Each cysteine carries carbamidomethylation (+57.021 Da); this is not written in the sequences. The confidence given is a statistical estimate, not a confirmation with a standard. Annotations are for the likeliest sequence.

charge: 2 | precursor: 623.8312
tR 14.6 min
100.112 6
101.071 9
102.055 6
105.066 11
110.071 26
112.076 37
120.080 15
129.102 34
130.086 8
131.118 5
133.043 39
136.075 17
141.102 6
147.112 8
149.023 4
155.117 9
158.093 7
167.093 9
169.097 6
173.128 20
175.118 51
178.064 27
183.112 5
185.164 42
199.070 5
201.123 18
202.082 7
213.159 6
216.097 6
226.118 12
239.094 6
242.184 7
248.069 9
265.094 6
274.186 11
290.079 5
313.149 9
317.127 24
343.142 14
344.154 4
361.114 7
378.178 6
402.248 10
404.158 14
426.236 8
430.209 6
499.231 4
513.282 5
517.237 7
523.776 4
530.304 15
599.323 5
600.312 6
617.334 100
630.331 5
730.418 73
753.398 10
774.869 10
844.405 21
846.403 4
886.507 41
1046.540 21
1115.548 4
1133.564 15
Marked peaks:
y5 617.33
y6 730.42
y1 175.12
y7 886.51
imm. C(cam) 133.04
internal CK(+27.99) 317.13
y8 1046.54
a2 173.13
b2 201.12
y4 530.30
y9 1133.56
internal SCK(+27.99) 404.16
b3-H2O 343.14
y2 274.19
y3 402.25
imm. Q 101.07
internal SC 248.07
y1-NH3 158.09
b4 517.24
internal CK(+27.99)I 430.21
y5-NH3 600.31
internal SQ 216.10
y4-NH3 513.28
b2-H2O 183.11
b5 630.33
y5-H2O 599.32
y8^2+ 523.78
internal SQQ 344.15
b4-H2O 499.23
y9-H2O 1115.55
Best match: LSCK(+27.99)ISQQVR
P(correct): 90%
Modifications: formylation on K4
Protein: NACHT, LRR and PYD domains-containing protein 3 (Nlrp3, Q8R4B8)
Observed mass: 1245.648 Da

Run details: The biological source of the sample is Mus musculus. The enzyme used for digestion was trypsin. Precursors were fragmented using HCD; instrument: Q Exactive HF.